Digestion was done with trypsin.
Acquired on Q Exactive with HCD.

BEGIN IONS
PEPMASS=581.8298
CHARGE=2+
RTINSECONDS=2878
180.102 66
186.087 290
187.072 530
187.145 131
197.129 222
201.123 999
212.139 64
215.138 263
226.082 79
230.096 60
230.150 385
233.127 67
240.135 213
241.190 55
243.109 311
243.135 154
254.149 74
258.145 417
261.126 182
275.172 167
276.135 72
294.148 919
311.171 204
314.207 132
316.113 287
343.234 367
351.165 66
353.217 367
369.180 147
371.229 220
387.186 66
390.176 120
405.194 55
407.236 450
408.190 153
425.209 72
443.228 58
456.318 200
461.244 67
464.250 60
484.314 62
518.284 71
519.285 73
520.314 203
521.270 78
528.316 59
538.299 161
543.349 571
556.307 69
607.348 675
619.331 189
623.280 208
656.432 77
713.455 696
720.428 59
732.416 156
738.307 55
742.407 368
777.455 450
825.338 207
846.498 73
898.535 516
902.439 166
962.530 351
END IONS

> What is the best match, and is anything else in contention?
- SLGQGISLIM(ox)K | very high

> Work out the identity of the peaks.
b(2) at 201.123, a(3) at 230.150, b(3)-H2O at 240.135, int GQG at 243.109, b(3) at 258.145, y(2) at 294.148, int ISL at 314.207, y(3)-CH4SO at 343.234, b(4)-NH3 at 369.180, int GISL at 371.229, y(3) at 407.236, b(5)-H2O at 425.209, b(5) at 443.228, y(4)-CH4SO at 456.318, int SLIM(ox) at 461.244, y(4) at 520.314, a(6) at 528.316, b(6)-H2O at 538.299, y(5)-CH4SO at 543.349, b(6) at 556.307, y(5) at 607.348, y(6)-CH4SO at 656.432, y(7)-CH4SO at 713.455, y(6) at 720.428, y(7) at 777.455, y(9)-CH4SO at 898.535, y(9) at 962.530

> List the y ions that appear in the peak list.
y2, y3, y4, y5, y6, y7 and y9.